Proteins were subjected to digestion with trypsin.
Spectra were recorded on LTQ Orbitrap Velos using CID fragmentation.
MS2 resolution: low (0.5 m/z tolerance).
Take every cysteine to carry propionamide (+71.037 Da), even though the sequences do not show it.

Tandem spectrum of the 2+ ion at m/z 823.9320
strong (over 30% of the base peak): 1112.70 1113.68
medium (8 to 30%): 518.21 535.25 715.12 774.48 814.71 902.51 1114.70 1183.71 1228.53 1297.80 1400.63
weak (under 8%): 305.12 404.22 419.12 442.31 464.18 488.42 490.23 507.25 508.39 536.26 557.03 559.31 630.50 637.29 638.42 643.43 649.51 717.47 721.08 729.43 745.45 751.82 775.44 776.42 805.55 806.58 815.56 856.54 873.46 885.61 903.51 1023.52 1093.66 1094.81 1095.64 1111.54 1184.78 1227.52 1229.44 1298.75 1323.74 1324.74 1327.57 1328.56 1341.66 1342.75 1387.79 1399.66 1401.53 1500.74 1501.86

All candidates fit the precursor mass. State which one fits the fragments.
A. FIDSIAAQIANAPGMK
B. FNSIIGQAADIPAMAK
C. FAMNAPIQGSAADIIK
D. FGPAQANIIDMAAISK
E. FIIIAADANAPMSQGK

Option C. Compare the matched b and y ions: 3 for A, 8 for B, 19 for C, 2 for D and 6 for E.

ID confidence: very strong, 99%
Peak identities:
464.18  b4
488.42  y4
507.25  a5
518.21  b5-NH3
535.25  b5
536.26  b5 13C
557.03  y11 2+
559.31  y5
630.50  y6
649.51  y13 2+
715.12  y14 2+
745.45  b7
774.48  y8
775.44  y8 13C
814.71  precursor-H2O 2+
873.46  b8
902.51  y9
903.51  y9 13C
1112.70  y11
1113.68  y11 13C
1183.71  y12
1184.78  y12 13C
1297.80  y13
1298.75  y13 13C
1387.79  b14
1500.74  b15
1501.86  b15 13C